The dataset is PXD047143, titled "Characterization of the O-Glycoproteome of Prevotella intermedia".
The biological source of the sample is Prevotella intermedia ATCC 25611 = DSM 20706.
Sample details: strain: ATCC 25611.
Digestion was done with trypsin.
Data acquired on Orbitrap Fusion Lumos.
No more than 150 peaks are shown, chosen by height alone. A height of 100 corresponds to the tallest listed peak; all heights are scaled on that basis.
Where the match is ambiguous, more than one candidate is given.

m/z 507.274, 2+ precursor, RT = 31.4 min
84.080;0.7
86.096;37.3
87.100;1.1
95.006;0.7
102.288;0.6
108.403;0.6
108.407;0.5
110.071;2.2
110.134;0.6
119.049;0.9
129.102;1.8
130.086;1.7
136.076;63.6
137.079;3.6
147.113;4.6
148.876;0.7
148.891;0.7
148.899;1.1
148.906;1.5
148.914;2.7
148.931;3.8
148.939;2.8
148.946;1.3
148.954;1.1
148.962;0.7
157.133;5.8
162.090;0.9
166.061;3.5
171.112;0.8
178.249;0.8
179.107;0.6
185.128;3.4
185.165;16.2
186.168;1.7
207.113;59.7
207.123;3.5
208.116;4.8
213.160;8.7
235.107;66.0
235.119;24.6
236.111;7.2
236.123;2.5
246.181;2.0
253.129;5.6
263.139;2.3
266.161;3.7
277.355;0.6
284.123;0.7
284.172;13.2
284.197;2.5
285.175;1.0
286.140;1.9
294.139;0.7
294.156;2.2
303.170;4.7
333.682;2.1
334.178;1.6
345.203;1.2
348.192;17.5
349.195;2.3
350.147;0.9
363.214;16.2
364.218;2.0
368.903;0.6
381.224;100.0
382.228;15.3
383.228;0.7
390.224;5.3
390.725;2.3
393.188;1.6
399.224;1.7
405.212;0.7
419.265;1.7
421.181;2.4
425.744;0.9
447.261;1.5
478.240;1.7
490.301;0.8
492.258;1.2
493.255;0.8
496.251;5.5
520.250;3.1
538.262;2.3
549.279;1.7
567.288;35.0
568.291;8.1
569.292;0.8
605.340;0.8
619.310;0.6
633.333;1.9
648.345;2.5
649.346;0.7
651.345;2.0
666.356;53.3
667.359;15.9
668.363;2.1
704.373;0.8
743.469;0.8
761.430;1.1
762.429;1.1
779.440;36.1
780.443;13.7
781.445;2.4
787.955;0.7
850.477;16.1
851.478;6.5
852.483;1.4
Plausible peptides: {"YAIVADPHK": "secure"}
PTMs: none | Calculated monoisotopic mass: 1012.5342 Da | Explained intensity: 92% | Neutral mass: 1012.533 Da
Peaks accounted for: y1 = 147.113; y2 = 284.172; y3 = 381.224; y4 = 496.251; y5 = 567.288; y6 = 666.356; y6++ = 333.682; y7 = 779.440; y7++ = 390.224; y8 = 850.477; y8++ = 425.744; b2 = 235.107; b3 = 348.192; b4 = 447.261; y1-H2O = 129.102; y1-NH3 = 130.086; y2-H2O = 266.161; y3-H2O = 363.214; y4-H2O = 478.240; y5-H2O = 549.279; y6-H2O = 648.345; y7-H2O = 761.430; a2 = 207.113; a4 = 419.265; int(AI-CO) = 157.133; int(VA) = 171.112; int(AI) = 185.128; int(IV-CO) = 185.165; int(PH-CO) = 207.123; int(IV) = 213.160; int(PH) = 235.119; int(ADP) = 284.123; int(AIV) = 284.197; int(VAD) = 286.140; int(DPH) = 350.147; int(IVAD) = 399.224; int(ADPH) = 421.181; imm K-NH3 = 84.080; imm L/I = 86.096; imm H = 110.071; imm Y = 136.076; imm L/I isotope = 87.100; imm Y isotope = 137.079; int(IV-CO) isotope = 186.168; a2 isotope = 208.116; b2 isotope = 236.111; int(PH) isotope = 236.123; y2 isotope = 285.175; b3 isotope = 349.195; y3-H2O isotope = 364.218; y3 isotope = 382.228; y3 2nd isotope = 383.228; y7++ isotope = 390.725; y5 isotope = 568.291; y5 2nd isotope = 569.292; y6-H2O isotope = 649.346; y6 isotope = 667.359; y6 2nd isotope = 668.363; y7-H2O isotope = 762.429; y7 isotope = 780.443; y7 2nd isotope = 781.445; y8 isotope = 851.478; y8 2nd isotope = 852.483